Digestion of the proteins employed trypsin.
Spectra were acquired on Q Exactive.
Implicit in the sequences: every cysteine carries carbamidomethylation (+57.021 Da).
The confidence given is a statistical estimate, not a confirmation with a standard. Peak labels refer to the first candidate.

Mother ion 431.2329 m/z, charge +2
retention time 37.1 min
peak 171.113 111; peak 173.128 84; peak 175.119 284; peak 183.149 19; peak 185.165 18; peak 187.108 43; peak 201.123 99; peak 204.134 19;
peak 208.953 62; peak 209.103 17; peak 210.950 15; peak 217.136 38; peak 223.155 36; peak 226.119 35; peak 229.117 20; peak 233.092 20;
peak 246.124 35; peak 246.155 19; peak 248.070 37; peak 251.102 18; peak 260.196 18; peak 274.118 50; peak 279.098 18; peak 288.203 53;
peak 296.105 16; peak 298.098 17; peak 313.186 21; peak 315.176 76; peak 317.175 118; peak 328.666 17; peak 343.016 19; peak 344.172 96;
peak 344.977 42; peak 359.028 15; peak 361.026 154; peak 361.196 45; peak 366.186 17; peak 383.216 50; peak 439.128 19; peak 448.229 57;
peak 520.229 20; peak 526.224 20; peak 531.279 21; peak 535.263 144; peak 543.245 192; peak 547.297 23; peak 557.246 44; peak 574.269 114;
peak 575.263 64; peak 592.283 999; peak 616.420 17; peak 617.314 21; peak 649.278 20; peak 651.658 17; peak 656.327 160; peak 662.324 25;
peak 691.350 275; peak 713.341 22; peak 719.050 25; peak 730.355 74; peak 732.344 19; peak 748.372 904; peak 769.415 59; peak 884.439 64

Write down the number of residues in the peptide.
8 amino acid residues.

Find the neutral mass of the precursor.
Take the m/z, subtract 1.00728, multiply what remains by 2, and you get 860.451 Da.

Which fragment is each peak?
b2	171.113
y1	175.119
internal SW-28	246.124
internal SW	274.118
y2-17	344.172
y2	361.196
y3	448.229
y4	535.263
y5-18	574.269
y5	592.283
y6	691.350
y7-18	730.355
y7	748.372

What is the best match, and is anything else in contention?
LGVGSSWR
Reliability: 99%

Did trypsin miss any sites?
There are none.

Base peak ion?
At m/z 592.283 the ion is y5, which denotes the last 5 residues (GSSWR), charge 1+.

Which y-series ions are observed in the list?
y1, y2, y3, y4, y5, y6 and y7.

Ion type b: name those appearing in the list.
b2.